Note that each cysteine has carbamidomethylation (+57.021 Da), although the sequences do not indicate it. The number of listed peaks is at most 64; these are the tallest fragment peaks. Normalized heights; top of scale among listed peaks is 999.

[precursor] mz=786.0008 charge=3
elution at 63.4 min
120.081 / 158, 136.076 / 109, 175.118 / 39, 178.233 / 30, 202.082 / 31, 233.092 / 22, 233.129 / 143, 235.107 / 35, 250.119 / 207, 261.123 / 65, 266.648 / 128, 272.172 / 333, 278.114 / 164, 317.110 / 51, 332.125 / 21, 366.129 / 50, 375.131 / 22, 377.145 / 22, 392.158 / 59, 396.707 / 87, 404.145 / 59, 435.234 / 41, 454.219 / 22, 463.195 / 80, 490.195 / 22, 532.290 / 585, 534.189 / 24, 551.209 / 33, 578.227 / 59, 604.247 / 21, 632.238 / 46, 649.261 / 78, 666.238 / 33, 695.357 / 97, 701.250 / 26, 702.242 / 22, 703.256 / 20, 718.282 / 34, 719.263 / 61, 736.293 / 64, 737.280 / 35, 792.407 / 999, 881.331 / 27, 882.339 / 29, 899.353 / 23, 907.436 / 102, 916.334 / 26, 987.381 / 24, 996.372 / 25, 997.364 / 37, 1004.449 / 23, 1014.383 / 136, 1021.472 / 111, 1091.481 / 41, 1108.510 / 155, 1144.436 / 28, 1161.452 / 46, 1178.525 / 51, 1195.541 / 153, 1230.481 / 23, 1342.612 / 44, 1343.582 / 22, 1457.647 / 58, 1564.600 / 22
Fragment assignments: 175.118 = y1 +R, 272.172 = y2 +P, 435.234 = y3 +Y, 532.290 = y4 +P, 266.648 = y4^2, 695.357 = y5 +Y, 792.407 = y6 +P, 396.707 = y6^2, 907.436 = y7 +D, 454.219 = y7^2, 1021.472 = y8 +N, 1108.510 = y9 +S, 1195.541 = y10 +S, 1342.612 = y11 +F, 1457.647 = y12 +D, 278.114 = b2 +NY, 392.158 = b3 +N, 463.195 = b4 +A, 578.227 = b5 +D, 649.261 = b6 +A, 736.293 = b7 +S, 899.353 = b8 +Y, 1014.383 = b9 +D, 1161.452 = b10 +F, 1564.600 = b14, 1004.449 = y8-17, 1091.481 = y9-17, 1178.525 = y10-17, 375.131 = b3-17, 632.238 = b6-17, 718.282 = b7-18, 719.263 = b7-17, 996.372 = b9-18, 997.364 = b9-17, 1144.436 = b10-17, 1230.481 = b11-18, 250.119 = a2, 202.082 = int. SN, 233.129 = int. PY-28, 235.107 = int. FS, 261.123 = int. PY, 317.110 = int. SND, 366.129 = int. SYD, 404.145 = int. SSND, 490.195 = int. NDPY, 120.081 = F immonium, 136.076 = Y immonium
Putative peptide: NYNADASYDFSSNDPYPYPR - confident, 99%
Mods: none
Formula: C105H138N26O37
Calculated monoisotopic mass: 2354.9716 Da
Precursor mass error: +3.8 ppm
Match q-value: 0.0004
Protein match: Neuroendocrine convertase 2 (Pcsk2, P21661)
Residues: 179-198
Taxon: Mus musculus
Neutral mass: 2354.981 Da
Peptide ends: one end was not made by the enzyme
Order not fixed by the main ion series: N1-Y2

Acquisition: Sample organism: Mus musculus. Sample details: strain: MIN6; material: small extracellular vesicles from beta cells. Proteins were cut into peptides with trypsin. Spectra from Orbitrap Fusion Lumos, fragmentation method HCD.